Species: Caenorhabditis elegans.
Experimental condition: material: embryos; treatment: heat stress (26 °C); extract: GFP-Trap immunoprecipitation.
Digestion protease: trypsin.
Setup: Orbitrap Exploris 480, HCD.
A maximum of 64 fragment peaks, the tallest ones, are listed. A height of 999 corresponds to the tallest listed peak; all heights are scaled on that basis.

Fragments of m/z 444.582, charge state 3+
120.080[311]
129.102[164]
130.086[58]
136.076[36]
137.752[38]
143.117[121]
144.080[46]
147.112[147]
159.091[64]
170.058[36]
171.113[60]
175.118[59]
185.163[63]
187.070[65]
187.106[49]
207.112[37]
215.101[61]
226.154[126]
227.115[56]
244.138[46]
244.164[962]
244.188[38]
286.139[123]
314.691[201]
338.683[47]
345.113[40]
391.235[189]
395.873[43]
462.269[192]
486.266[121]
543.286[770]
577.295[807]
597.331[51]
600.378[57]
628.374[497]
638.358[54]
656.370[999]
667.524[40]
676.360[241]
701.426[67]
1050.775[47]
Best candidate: SRLEGLVDAFPK
Conf.: 99%
Molecular formula: C60H98N16O18
Matched intensity: 87%
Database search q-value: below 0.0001
Neutral mass: 1330.724 Da
Labelled peaks:
147.112  y1
244.164  y2
391.235  y3
462.269  y4
577.295  y5
676.360  y6
338.683  y6^2+
244.138  b2
486.266  b4
543.286  b5
656.370  b6
129.102  y1-H2O
130.086  y1-NH3
226.154  y2-H2O
227.115  b2-NH3
638.358  b6-H2O
628.374  a6
143.117  internal GL-CO
171.113  internal GL
187.070  internal EG
187.106  internal VD-CO
215.101  internal VD
286.139  internal VDA
120.080  imm(F)